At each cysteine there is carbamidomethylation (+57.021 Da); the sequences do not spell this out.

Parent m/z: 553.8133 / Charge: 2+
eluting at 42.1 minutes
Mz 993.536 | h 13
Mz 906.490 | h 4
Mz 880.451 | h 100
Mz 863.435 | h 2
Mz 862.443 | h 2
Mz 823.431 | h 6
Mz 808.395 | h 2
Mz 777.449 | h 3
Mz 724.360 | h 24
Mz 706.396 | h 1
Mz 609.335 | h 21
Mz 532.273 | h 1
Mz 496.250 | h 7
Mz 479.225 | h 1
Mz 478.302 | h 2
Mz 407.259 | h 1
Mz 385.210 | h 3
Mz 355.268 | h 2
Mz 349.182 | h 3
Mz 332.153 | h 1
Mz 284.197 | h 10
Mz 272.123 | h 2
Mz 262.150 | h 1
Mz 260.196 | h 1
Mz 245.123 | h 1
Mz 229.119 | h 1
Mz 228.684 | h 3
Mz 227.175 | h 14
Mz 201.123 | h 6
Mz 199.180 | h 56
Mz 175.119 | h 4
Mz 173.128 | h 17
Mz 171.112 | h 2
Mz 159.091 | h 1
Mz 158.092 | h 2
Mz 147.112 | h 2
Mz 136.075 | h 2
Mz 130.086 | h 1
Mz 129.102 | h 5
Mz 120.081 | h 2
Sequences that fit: {"IIGVDLFSSR": 0.99}
Modified residues: none
Formula: C50H83N13O15
Calculated monoisotopic mass: 1105.6132 Da
Precursor mass error: -1.0 ppm
Backbone bonds with an ion: 9 of 9
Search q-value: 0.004
Residues the ladder does not order: none
Ion assignments: 120.08 Imm-F, 158.09 y1-NH3, 171.11 int IG, 175.12 y1, 199.18 a2, 201.12 int DL-CO, 227.18 b2, 229.12 int DL, 245.12 y2-NH3, 262.15 y2, 272.12 int GVD, 284.20 b3, 332.15 y3-NH3, 349.18 y3, 385.21 int IGVD, 479.23 y4-NH3, 496.25 y4, 609.34 y5, 724.36 y6, 823.43 y7, 862.44 y8-H2O, 880.45 y8, 993.54 y9

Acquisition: Digestion: trypsin. MS/MS on Q Exactive HF, fragmentation by HCD.